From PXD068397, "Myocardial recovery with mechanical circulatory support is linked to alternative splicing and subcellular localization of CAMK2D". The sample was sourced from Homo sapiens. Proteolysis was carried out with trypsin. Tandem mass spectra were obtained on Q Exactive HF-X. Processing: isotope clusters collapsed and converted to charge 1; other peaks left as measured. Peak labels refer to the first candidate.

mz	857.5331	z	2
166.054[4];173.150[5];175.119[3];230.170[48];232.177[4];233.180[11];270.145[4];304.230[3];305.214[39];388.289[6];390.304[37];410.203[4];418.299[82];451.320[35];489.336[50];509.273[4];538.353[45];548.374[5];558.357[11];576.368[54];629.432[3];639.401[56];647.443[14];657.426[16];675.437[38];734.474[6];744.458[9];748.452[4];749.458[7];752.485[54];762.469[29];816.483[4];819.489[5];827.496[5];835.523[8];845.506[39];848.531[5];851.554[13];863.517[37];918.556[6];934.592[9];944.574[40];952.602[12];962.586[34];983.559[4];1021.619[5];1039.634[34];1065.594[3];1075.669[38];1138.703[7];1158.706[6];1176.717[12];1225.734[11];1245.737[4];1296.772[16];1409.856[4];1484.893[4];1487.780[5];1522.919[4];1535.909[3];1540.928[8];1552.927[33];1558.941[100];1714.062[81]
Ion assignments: 451.320 (y1 +K(tmtpro)); 538.353 (y2 +S); 639.401 (y3 +T); 752.485 (y4 +L); 851.554 (y5 +V); 952.602 (y6 +T); 1039.634 (y7 +S); 1138.703 (y8 +V); 1225.734 (y9 +S); 1296.772 (y10 +A); 418.299 (b1 +(tmtpro)-L); 489.336 (b2 +A); 576.368 (b3 +S); 675.437 (b4 +V); 762.469 (b5 +S); 863.517 (b6 +T); 962.586 (b7 +V); 1075.669 (b8 +L); 1176.717 (b9 +T); 734.474 (y4-H2O); 934.592 (y6-H2O); 1021.619 (y7-H2O); 558.357 (b3-H2O); 657.426 (b4-H2O); 744.458 (b5-H2O); 845.506 (b6-H2O); 944.574 (b7-H2O); 1158.706 (b9-H2O); 1245.737 (b10-H2O); 390.304 (a1); 548.374 (a3); 647.443 (a4); 835.523 (a6); 848.531 (precursor-H2O 2+); 1714.062 (precursor); 305.214 (tag ion)
Ranking:
1) (tmtpro)-LASVSTVLTSK(tmtpro) (99%)
Chemical formula: C64[13C]14H138N14[15N]4O23
Monoisotopic mass: 1713.0533 Da
Precursor mass error: -1.0 ppm
Intensity explained: 77%
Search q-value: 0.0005
Peptide ends: one end was not made by the enzyme
Order taken from the database: none